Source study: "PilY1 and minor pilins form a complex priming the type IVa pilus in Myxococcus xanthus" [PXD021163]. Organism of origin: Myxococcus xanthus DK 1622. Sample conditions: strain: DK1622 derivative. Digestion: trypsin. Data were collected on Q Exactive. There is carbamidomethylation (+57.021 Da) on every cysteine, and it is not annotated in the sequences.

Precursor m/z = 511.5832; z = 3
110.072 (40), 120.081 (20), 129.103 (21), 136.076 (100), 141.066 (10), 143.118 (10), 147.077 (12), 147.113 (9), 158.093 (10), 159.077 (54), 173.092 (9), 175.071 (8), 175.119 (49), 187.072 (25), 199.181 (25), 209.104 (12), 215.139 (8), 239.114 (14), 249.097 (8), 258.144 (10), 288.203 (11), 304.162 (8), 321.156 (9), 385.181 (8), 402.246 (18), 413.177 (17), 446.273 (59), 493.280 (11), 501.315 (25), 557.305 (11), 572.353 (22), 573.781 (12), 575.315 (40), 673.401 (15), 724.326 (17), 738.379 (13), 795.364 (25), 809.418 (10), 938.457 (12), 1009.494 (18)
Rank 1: DAVTHAEAYEGTLR (confidence 99%)
Molecular formula: C65H101N19O24
Calculated mass: 1531.7267 Da
Share of listed intensity explained: 67%
Cleavages seen: 10 of 13
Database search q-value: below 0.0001
Taxon: Myxococcus xanthus
Explained peaks:
136.076 imm. Y
446.273 y4
159.077 a2
175.119 y1
575.315 y5
110.072 imm. H
795.364 b8
187.072 b2
1009.494 y9
724.326 b7
239.114 internal TH
738.379 y6
573.781 y10++
938.457 y8
209.104 internal HA
288.203 y2
557.305 y5-H2O
158.093 y1-NH3
809.418 y7
258.144 a3
215.139 internal TL